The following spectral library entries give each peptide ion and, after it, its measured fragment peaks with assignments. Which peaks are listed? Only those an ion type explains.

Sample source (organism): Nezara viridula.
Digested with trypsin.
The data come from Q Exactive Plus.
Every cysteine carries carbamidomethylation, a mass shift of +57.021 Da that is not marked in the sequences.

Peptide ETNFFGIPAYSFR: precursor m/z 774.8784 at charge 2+
120.0808 <119> Imm-F; 175.1188 <35> y1+; 213.0866 <60> b2-H2O+; 216.0972 <25> internal TN; 231.0977 <31> b2+; 234.1232 <76> internal NF-CO
262.1174 <39> internal NF; 327.1290 <208> b3-H2O+; 345.1394 <116> b3+; 363.1651 <25> internal TNF; 464.2139 <56> a4+; 466.2079 <31> internal NFFG
474.1974 <115> b4-H2O+; 492.2076 <66> b4+; 572.2833 <25> y4+; 621.2637 <40> b5-H2O+; 643.3246 <18> y5+; 678.2859 <42> b6-H2O+
679.2770 <29> b6-NH3+; 723.3466 <46> y6-NH3+; 740.3713 <999> y6+; 809.3788 <18> b7+; 853.4565 <77> y7+; 910.4758 <582> y8+
1057.5442 <437> y9+; 1204.6113 <92> y10+; 1318.6501 <35> y11+
Estimated confidence: confident

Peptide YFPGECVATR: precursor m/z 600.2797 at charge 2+
120.0808 <168> Imm-F; 136.0753 <348> Imm-Y; 155.0810 <52> internal PG; 175.1185 <66> y1+; 245.1280 <22> internal FP; 283.1432 <399> a2+
311.1381 <48> b2+; 347.2005 <40> y3+; 436.2077 <18> y8-H2O++; 445.2125 <999> y8++; 446.2704 <23> y4+; 606.3002 <63> y5+
735.3462 <70> y6+; 792.3647 <192> y7+; 872.3984 <18> y8-NH3+; 889.4172 <482> y8+
Estimated confidence: confident

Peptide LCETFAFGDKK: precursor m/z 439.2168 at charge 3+
120.0809 <999> Imm-F; 129.1022 <368> y1-H2O+; 129.5943 <70> y2-NH3++; 130.0862 <54> y1-NH3+; 133.0429 <80> Imm-C(cam); 147.1128 <99> y1+
244.1286 <64> internal DK; 246.1272 <46> a2+; 257.1967 <45> y2-H2O+; 262.0851 <93> internal CE-CO; 274.1213 <128> b2+; 275.2075 <328> y2+
290.0799 <142> internal CE; 297.6654 <85> y5++; 320.1243 <45> internal FGD; 447.2554 <319> y4+; 486.2007 <67> b4-H2O+; 504.2122 <112> b4+
512.7596 <60> y9-H2O++; 593.2681 <45> y10-NH3++; 594.3251 <383> y5+; 601.7788 <122> y10++; 665.3615 <237> y6+; 812.4304 <116> y7+
913.4767 <129> y8+
Estimated confidence: confident

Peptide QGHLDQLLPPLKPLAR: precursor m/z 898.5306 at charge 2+
175.1189 <48> y1+; 306.1188 <54> b3-NH3+; 323.1451 <96> b3+; 408.2354 <29> a4+; 419.2027 <33> b4-NH3+; 436.2300 <53> b4+
436.2910 <49> internal PPLK; 456.2919 <150> y4+; 533.2474 <62> b5-H2O+; 534.2306 <94> b5-NH3+; 551.2571 <78> b5+; 584.3820 <33> y5+
661.3018 <27> b6-H2O+; 662.2888 <120> b6-NH3+; 679.3140 <63> b6+; 764.4025 <24> a7+; 774.3879 <39> b7-H2O+; 775.3730 <177> b7-NH3+
792.3984 <124> b7+; 805.9888 <95> y14++; 874.5519 <35> y8-NH3+; 877.4850 <31> a8+; 887.4741 <65> b8-H2O+; 888.4601 <130> b8-NH3+
889.5284 <289> p-H2O++; 890.0209 <650> p-NH3++; 891.5753 <999> y8+; 905.4823 <291> b8+; 1004.6588 <210> y9+; 1117.7421 <90> y10+
1245.8036 <114> y11+; 1360.8318 <124> y12+; 1473.9169 <52> y13+
Estimated confidence: confident

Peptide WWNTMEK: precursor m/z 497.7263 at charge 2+
84.0813 <110> Imm-K-NH3; 102.0553 <45> Imm-E; 104.0530 <77> Imm-M; 129.1023 <161> y1-H2O+; 130.0858 <135> y1-NH3+; 147.1127 <229> y1+
159.0916 <999> Imm-W; 216.0966 <47> internal NT; 258.1442 <146> y2-H2O+; 276.1551 <171> y2+; 345.1704 <129> a2+; 373.1674 <36> b2+
402.1766 <48> internal WNT; 407.1960 <150> y3+; 489.2126 <84> p-NH3++; 508.2434 <147> y4+; 571.2331 <44> b4-NH3+; 605.2640 <71> y5-NH3+
622.2858 <396> y5+; 808.3643 <348> y6+
Estimated confidence: confident